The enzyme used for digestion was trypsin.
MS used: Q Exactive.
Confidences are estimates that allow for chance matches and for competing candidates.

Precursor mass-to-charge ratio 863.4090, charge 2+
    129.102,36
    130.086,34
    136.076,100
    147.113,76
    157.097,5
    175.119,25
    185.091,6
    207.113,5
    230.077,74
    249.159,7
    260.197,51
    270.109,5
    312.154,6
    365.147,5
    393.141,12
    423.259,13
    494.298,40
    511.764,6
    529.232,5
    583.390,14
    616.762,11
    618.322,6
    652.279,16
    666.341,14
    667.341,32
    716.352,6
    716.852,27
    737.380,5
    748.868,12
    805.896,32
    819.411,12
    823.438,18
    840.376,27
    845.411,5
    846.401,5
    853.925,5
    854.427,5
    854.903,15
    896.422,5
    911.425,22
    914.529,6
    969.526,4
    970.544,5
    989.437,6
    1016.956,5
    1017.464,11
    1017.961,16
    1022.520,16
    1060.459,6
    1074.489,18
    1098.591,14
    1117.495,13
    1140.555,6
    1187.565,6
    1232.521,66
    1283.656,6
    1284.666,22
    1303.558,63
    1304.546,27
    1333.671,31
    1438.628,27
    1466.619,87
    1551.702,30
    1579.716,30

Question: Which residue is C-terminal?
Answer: Residue: lysine (K).

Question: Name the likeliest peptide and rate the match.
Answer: DNYPVDREAGDAYIK
Match confidence: confident, 99%

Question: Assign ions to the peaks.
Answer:
- 129.102: y1-H2O
- 130.086: y1-NH3
- 136.076: Y immonium
- 147.113: y1
- 230.077: b2
- 260.197: y2
- 312.154: internal PVD
- 365.147: a3
- 393.141: b3
- 423.259: y3
- 494.298: y4
- 511.764: y9++
- 616.762: b11++
- 652.279: b12++
- 666.341: y6
- 667.341: y12++
- 737.380: y7
- 748.868: y13++
- 805.896: y14++
- 854.903: precursor-NH3++
- 989.437: b8
- 1022.520: y9
- 1060.459: b9
- 1117.495: b10
- 1232.521: b11
- 1303.558: b12
- 1333.671: y12
- 1438.628: a13
- 1466.619: b13
- 1551.702: a14
- 1579.716: b14

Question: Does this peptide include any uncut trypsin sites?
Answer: 1 (after R7).

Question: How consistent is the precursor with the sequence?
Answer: From the calculated m/z, 863.4076, an error of +1.7 ppm follows.

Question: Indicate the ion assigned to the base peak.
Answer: The peak at m/z 136.076 is assigned to Y immonium, which represents the immonium ion of tyrosine.

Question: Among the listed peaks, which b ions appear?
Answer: b2, b3, b8, b9, b10, b11, b12, b13 and b14.